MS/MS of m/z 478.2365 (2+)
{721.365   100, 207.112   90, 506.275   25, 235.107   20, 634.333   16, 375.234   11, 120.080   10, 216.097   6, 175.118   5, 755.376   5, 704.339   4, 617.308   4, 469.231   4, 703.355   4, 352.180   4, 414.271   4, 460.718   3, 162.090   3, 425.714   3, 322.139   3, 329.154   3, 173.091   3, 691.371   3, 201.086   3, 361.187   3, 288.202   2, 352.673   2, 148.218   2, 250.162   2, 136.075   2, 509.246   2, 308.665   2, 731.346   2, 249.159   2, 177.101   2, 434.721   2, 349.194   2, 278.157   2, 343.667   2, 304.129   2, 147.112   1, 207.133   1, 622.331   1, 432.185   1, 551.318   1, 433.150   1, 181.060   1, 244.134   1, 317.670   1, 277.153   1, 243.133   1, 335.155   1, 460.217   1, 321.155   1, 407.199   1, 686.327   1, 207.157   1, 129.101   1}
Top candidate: SFSQMSLR, confident, 99%
PTMs: none
Molecular formula: C40H66N12O13S
Precursor mass error: -0.9 ppm
Share of listed intensity explained: 84%
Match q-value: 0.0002
Precursor neutral mass: 954.458 Da
Residues the ladder does not order: none
Matched peaks: 175.118 y1, 288.202 y2, 375.234 y3, 506.275 y4, 634.333 y5, 317.670 y5^2+, 721.365 y6, 361.187 y6^2+, 434.721 y7^2+, 235.107 b2, 322.139 b3, 617.308 y5-NH3, 308.665 y5-H2O^2+, 703.355 y6-H2O, 704.339 y6-NH3, 352.180 y6-H2O^2+, 352.673 y6-NH3^2+, 425.714 y7-H2O^2+, 304.129 b3-H2O, 432.185 b4-H2O, 207.112 a2, 469.231 precursor-H2O^2+, 216.097 internal-SQ, 120.080 imm F

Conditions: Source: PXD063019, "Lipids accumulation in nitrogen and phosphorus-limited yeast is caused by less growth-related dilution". The study's record names Yarrowia lipolytica and Rhodotorula toruloides. Sample details: strain: IFO0880; material: cells; method: label-free data-dependent acquisition, Orbitrap Fusion Lumos. The proteins were cleaved with trypsin. Fragmentation used: HCD.